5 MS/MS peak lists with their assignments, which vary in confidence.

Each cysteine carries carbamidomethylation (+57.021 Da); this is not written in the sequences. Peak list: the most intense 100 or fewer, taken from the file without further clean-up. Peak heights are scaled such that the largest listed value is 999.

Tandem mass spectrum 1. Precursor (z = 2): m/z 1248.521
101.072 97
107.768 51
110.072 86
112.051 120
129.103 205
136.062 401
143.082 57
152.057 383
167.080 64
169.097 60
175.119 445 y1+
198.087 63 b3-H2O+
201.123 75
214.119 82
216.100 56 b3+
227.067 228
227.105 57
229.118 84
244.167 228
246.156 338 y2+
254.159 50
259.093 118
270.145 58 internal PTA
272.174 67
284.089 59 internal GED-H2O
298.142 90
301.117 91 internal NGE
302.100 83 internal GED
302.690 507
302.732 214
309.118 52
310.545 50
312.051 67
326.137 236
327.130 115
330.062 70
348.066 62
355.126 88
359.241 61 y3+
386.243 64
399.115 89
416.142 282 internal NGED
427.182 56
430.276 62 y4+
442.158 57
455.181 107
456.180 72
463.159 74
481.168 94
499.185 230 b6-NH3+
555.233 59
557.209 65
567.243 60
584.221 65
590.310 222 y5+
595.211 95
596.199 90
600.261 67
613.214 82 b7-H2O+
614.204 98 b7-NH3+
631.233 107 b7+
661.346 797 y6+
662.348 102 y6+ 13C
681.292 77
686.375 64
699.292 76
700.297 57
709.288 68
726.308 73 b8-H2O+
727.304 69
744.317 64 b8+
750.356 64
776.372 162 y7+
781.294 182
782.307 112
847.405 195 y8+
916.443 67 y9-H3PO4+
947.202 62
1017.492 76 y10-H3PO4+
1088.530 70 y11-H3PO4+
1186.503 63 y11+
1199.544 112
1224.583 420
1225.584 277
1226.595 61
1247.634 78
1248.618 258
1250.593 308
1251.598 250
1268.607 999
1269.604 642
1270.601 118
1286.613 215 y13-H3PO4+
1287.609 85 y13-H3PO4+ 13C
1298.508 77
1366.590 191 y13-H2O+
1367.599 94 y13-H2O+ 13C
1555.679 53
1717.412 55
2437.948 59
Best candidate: GSANGEDIST[Phospho]VPTATS[Phospho]ADACALAR isolated at M+1 65%; else GSANGEDIS[Phospho]TVPTATS[Phospho]ADACALAR isolated at M+1 15%; else GSANGEDIST[Phospho]VPTAT[Phospho]SADACALAR isolated at M+1 5%
Positional isomers that this scan does not fully resolve.
Observed mass: 2495.027 Da (M+1 peak)

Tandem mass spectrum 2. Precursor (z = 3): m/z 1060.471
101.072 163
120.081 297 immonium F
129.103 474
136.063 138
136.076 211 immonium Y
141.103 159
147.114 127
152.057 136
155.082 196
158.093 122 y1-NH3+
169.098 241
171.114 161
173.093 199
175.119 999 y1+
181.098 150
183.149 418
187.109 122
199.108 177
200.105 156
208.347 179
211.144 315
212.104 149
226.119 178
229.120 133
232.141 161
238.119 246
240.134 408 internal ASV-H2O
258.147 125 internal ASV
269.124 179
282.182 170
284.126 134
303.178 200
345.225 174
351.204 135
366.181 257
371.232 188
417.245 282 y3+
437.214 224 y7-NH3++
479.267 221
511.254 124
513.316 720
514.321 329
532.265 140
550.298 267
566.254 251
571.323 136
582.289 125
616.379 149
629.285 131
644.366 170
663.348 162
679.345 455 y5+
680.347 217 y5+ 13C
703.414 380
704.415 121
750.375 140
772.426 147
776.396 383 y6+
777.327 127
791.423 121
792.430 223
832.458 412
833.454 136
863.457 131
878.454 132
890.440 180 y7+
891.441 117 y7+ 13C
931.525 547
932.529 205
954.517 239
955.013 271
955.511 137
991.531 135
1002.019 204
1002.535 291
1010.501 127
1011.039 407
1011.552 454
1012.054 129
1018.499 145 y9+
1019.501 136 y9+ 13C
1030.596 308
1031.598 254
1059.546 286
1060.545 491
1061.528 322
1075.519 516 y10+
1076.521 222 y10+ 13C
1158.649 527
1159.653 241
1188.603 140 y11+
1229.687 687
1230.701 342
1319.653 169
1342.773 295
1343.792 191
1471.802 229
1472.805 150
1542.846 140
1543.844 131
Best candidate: EYTRPS[Phospho]TANSDAASVSGSEIGGANPFDLER isolated at M+1 35%; else EYT[Phospho]RPSTANSDAASVSGSEIGGANPFDLER isolated at M+1 25%; else EYTRPST[Phospho]ANSDAASVSGSEIGGANPFDLER isolated at M+1 20%; else EYTRPSTANS[Phospho]DAASVSGSEIGGANPFDLER isolated at M+1 5%
Positional isomers that this scan does not fully resolve.
Observed mass: 3178.391 Da (M+1 peak)

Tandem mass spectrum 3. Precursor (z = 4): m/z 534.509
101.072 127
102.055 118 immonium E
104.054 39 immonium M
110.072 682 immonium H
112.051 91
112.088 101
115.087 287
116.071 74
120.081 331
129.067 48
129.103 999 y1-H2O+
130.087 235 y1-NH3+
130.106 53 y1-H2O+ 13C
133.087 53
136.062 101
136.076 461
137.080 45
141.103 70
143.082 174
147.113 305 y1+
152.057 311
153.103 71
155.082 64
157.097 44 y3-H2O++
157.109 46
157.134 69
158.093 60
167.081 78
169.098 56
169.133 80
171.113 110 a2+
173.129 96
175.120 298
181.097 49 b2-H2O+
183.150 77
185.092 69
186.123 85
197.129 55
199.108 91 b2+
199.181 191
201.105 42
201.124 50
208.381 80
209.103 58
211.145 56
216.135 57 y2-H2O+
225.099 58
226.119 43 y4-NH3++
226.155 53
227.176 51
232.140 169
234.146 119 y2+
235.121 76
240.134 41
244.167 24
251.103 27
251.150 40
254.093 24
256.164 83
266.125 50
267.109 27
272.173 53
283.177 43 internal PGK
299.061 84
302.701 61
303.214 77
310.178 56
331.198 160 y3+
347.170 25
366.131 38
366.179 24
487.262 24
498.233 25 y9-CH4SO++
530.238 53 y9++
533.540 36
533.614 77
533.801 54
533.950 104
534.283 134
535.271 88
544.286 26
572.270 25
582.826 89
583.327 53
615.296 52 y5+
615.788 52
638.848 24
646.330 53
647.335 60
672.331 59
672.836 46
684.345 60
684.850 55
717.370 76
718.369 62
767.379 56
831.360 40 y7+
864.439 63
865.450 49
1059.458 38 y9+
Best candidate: TPGKSS[Phospho]PVKLPMSEM[Oxidation]HPSK isolated at M+1 60%; else TPGKS[Phospho]SPVKLPMSEM[Oxidation]HPSK isolated at M+1 10%
Positional isomers that this scan does not fully resolve.
Observed mass: 2134.007 Da (M+1 peak)

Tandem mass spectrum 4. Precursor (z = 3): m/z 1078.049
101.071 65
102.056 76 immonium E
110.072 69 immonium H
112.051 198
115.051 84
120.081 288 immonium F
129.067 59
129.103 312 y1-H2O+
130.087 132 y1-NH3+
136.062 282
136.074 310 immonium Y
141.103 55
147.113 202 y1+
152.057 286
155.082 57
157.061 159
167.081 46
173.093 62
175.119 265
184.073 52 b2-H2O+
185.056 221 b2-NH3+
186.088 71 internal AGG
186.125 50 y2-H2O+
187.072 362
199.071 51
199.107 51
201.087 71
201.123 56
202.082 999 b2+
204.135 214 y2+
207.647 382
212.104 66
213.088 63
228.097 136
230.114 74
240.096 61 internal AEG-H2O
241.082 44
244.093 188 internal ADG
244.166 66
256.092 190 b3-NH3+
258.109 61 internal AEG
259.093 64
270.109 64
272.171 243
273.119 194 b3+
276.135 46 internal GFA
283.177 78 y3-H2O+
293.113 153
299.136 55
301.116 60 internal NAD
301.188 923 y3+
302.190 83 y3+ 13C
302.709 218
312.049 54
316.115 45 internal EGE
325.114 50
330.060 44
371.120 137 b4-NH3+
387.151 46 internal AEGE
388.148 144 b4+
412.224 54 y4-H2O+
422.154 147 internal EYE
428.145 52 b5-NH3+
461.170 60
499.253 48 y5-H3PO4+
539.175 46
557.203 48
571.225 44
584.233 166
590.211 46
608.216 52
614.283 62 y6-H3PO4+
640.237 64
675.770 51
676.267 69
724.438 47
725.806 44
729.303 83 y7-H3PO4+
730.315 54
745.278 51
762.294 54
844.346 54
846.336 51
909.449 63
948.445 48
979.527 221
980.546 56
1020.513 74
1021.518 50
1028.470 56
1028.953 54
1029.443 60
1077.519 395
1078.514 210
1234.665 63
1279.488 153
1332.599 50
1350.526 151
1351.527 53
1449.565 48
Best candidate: SNADGEGFAEGEYEEVAGGS[Phospho]DHDDDS[Phospho]EPGK isolated at M+2 75%; else SNADGEGFAEGEY[Phospho]EEVAGGSDHDDDS[Phospho]EPGK isolated at M+2 15%
Positional isomers that this scan does not fully resolve.
Observed mass: 3231.125 Da (M+2 peak)

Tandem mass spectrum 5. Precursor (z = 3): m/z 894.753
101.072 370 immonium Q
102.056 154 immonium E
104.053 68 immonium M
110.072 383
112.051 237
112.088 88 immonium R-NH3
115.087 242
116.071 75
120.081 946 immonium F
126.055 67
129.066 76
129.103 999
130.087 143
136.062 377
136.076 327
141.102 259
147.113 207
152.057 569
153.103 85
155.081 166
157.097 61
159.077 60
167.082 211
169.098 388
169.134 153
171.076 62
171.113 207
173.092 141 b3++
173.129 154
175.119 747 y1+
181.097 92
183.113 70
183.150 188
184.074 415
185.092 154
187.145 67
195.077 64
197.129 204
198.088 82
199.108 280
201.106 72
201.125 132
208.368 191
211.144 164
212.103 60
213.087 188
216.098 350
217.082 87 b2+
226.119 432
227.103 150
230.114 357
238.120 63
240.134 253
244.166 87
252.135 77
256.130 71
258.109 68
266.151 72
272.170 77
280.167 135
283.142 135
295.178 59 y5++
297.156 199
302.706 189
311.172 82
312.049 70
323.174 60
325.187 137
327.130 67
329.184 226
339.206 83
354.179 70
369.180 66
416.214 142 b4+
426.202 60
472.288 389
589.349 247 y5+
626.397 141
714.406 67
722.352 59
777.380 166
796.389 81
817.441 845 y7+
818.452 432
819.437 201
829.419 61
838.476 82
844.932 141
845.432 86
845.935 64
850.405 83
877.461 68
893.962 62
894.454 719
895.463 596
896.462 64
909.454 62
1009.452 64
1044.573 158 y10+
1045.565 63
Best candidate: SEKAPS[Phospho]PVQEIM[Oxidation]N[Deamidated]EGGIPMPGFIR isolated at M+1 20%; else SEKAPS[Phospho]PVQEIM[Oxidation]NEGGIPMPGFIR isolated at M+2 15%; else SEKAPS[Phospho]PVQ[Deamidated]EIM[Oxidation]NEGGIPMPGFIR isolated at M+1 5%
The extra dalton could be deamidation or an isotope peak.
Observed mass: 2681.237 Da (M+1 peak)

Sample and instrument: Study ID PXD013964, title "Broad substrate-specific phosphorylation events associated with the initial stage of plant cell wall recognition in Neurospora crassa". The sample under study is from Neurospora crassa. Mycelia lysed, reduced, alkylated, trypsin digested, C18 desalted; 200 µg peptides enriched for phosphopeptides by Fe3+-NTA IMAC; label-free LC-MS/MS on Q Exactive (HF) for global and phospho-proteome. Proteins were proteolysed with trypsin.